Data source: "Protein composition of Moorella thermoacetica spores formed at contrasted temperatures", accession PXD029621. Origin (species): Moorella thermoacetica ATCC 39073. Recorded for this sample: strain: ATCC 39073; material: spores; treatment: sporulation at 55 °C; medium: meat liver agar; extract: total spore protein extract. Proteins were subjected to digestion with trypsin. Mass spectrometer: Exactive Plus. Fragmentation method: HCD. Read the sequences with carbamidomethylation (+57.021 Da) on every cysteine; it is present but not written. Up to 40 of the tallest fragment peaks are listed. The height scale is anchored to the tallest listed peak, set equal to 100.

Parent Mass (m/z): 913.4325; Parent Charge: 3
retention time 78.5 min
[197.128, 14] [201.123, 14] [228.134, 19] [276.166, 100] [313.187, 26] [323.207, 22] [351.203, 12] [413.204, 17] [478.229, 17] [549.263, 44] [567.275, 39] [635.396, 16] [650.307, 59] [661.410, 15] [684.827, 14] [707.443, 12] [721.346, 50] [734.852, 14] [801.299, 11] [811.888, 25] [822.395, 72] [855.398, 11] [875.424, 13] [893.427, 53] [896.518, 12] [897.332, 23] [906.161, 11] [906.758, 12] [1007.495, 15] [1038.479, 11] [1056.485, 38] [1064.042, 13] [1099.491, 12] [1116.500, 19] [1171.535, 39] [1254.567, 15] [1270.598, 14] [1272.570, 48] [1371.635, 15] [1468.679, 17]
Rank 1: VGAMFTTFFNPGPVTDYATATASDTR
Probability correct: 0.99
PTMs: none; Chemical formula: C122H180N30O40S; Intensity explained: 80%; Backbone bonds with an ion: 15 of 25; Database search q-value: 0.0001; Precursor neutral mass: 2737.276 Da; Order taken from the database: V1-A3, M4-F8, F9-N10, P11-G12, S23-D24, T25-R26
Fragment ions:
276.166,y2
822.395,y8
650.307,y6
893.427,y9
721.346,y7
1272.570,y12
549.263,y5
1171.535,y11
567.275,internal PGPVTD
1056.485,y10
811.888,y16^2
228.134,b3
1116.500,b10
1468.679,y14
413.204,internal PVTD
478.229,y4
1254.567,y12-H2O
1371.635,y13
1270.598,b12
201.123,internal VT
197.128,internal PV
734.852,y14^2
875.424,y9-H2O
351.203,internal PGPV
1099.491,b10-NH3
855.398,b8
1038.479,y10-H2O